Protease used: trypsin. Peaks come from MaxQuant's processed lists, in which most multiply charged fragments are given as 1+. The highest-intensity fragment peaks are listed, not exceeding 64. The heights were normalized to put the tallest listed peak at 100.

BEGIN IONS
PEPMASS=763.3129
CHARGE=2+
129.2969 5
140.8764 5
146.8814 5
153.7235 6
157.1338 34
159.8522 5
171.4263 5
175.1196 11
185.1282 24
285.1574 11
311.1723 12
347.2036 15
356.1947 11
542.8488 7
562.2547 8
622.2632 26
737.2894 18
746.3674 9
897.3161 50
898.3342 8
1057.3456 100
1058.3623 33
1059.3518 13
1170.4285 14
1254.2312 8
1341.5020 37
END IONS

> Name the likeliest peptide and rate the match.
ALGNLC[Carbamidomethyl]C[Carbamidomethyl]DC[Carbamidomethyl]DTAR
Match confidence: 0.99

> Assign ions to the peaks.
157.13 → a2
175.12 → y1
185.13 → b2
285.16 → int. LGN
347.20 → y3
356.19 → b4
622.26 → y5
737.29 → y6
897.32 → y7
1057.35 → y8
1170.43 → y9
1341.50 → y11

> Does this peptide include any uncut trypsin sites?
The peptide contains none.

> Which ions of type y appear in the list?
y1, y3, y5, y6, y7, y8, y9 and y11.

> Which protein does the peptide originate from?
Rap1 GTPase-GDP dissociation stimulator 1-A (LOC113495325, A0A7E5VNE1, Trichoplusia ni), residues 111 to 123.

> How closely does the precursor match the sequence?
Calculated m/z: 763.3132; error: -0.4 ppm.